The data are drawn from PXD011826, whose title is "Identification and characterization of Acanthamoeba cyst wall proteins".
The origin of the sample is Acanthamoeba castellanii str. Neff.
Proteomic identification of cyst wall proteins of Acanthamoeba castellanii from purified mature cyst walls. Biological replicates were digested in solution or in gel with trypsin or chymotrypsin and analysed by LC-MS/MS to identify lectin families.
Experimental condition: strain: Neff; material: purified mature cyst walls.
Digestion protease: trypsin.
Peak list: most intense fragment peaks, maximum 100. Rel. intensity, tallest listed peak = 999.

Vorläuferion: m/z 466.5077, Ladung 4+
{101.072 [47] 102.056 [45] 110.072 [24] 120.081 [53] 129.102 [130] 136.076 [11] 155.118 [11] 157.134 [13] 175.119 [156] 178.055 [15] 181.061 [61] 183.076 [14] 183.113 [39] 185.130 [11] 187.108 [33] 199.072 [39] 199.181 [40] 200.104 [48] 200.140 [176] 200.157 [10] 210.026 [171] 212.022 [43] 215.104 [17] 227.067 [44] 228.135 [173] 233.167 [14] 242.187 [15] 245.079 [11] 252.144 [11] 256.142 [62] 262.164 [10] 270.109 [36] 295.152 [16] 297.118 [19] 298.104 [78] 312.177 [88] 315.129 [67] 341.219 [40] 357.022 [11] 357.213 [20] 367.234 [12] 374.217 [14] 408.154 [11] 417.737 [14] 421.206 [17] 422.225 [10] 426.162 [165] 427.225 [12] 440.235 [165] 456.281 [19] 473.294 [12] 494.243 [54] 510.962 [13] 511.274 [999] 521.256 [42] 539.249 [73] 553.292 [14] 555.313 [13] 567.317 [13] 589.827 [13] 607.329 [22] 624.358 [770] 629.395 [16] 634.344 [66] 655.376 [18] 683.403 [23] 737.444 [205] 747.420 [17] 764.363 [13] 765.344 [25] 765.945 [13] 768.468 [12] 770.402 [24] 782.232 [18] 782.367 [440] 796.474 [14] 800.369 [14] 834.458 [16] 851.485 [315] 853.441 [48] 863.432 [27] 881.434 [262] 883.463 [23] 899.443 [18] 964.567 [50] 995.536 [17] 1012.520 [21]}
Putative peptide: EDAQLKDVINLLAQHR
Estimated confidence: 0.99
PTMs: none; Formula: C80H135N25O26; Monoisotopic mass: 1862.0010 Da; Mass error: +0.4 ppm; Share of listed intensity explained: 79%; Bonds covered: 11 of 15; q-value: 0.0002; Source protein: CBS domain containing protein (ACA1_147740, L8GJM0); Taxon: Acanthamoeba castellanii
What each peak is: 511.274 -> y4 | 624.358 -> y5 | 782.367 -> b7-H2O | 851.485 -> y7 | 881.434 -> b8-H2O | 737.444 -> y6 | 200.140 -> internal-IN-CO | 228.135 -> internal-IN | 440.235 -> y3 | 426.162 -> b4-H2O | 175.119 -> y1 | 312.177 -> y2 | 298.104 -> b3-H2O | 539.249 -> b5-H2O | 315.129 -> internal-DAQ | 256.142 -> y4++ | 494.243 -> y4-NH3 | 964.567 -> y8 | 200.104 -> internal-AQ | 101.072 -> imm Q | 102.056 -> a1 | 227.067 -> b2-H2O | 341.219 -> internal-INL | 187.108 -> internal-DV-CO | 110.072 -> imm H | 607.329 -> y5-NH3 | 1012.520 -> b9 | 357.213 -> internal-LKD | 456.281 -> internal-LKDV | 899.443 -> b8 | 215.104 -> internal-DV | 295.152 -> y2-NH3 | 834.458 -> y7-NH3 | 242.187 -> internal-LK | 800.369 -> b7 | 417.737 -> y7-NH3++ | 765.945 -> y13-NH3++ | 589.827 -> y10++ | 157.134 -> internal-LA-CO | 185.130 -> internal-LA | 245.079 -> b2 | 422.225 -> y3-H2O